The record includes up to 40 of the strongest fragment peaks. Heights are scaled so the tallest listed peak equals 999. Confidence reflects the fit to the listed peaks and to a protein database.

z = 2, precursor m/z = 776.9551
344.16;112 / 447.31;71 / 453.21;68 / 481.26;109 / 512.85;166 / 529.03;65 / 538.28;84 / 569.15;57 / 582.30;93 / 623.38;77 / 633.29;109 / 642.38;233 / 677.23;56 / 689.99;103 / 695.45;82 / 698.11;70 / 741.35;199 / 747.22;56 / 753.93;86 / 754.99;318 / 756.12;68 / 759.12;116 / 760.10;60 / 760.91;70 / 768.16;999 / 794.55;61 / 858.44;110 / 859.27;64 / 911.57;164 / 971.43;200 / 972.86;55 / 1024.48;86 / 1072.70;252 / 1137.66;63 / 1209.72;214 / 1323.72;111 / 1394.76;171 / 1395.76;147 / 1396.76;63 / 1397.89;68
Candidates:
1. (+229.16)-NHTLSELLQLR (prob. 99%)
Mass error: +1.3 ppm
Bond coverage: 9 of 10
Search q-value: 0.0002
Protein: E3 ubiquitin-protein ligase TRIM47 (TRIM47, Q96LD4)
Position in protein: 70-80
Taxon: Homo sapiens
Annotated peaks: [(344.16, "b(1)"), (453.21, "a(2)"), (481.26, "b(2)"), (512.85, "b(7)++"), (582.30, "b(3)"), (633.29, "b(9)++"), (642.38, "y(5)"), (677.23, "b(4)-H2O"), (689.99, "b(10)++"), (695.45, "b(4)"), (768.16, "precursor-H2O++"), (858.44, "y(7)"), (859.27, "y(7) 13C"), (911.57, "b(6)"), (971.43, "y(8)"), (1024.48, "b(7)"), (1072.70, "y(9)"), (1137.66, "b(8)"), (1209.72, "y(10)")]

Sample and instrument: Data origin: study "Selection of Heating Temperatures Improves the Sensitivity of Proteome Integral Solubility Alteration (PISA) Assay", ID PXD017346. Derived from Homo sapiens. Sample conditions: material: cell line lysate. Protease for the digest: trypsin. Mass spectrometer: Orbitrap Fusion. Fragmentation method: CID. MS2 resolution: low (0.5 m/z tolerance).